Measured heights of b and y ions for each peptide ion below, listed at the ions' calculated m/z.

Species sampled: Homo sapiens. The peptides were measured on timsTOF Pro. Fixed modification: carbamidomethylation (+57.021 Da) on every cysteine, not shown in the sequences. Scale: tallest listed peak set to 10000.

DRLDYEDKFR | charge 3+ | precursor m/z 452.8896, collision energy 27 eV
225.645; I=854 y3(2+)
272.135; I=1101 b2
322.187; I=2224 y2
347.680; I=1259 y5(2+)
385.219; I=1078 b3
429.211; I=2023 y6(2+)
450.282; I=1887 y3
454.193; I=1887 b7(2+)
486.725; I=225 y7(2+)
500.246; I=10000 b4
565.309; I=3281 y4
663.310; I=2607 b5
694.352; I=1775 y5
792.352; I=1078 b6
857.415; I=584 y6
907.379; I=787 b7
972.442; I=787 y7

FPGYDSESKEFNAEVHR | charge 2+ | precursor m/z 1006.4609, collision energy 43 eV
411.246; I=4500 y3
540.289; I=4167 y4
580.240; I=3999 b5
611.326; I=2167 y5
725.369; I=10000 y6
796.315; I=6499 b7
872.437; I=5835 y7
883.347; I=1833 b8
1001.480; I=3833 y8
1011.442; I=4167 b9
1216.607; I=3999 y10
1345.650; I=7334 y11

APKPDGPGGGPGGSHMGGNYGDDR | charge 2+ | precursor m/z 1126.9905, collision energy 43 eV
290.146; I=4875 y2
297.192; I=6748 b3
509.272; I=10000 b5
796.322; I=3875 y7
984.384; I=4126 y9

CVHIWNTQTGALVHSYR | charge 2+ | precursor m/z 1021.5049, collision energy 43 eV
397.165; I=10000 b3
425.214; I=3955 y3
510.249; I=8350 b4
562.273; I=7803 y4
661.342; I=1318 y5
696.329; I=7031 b5
774.426; I=1099 y6
810.372; I=2637 b6
845.463; I=1208 y7
902.484; I=4504 y8
1003.532; I=4834 y9
1346.681; I=1099 y12
1645.844; I=1099 y14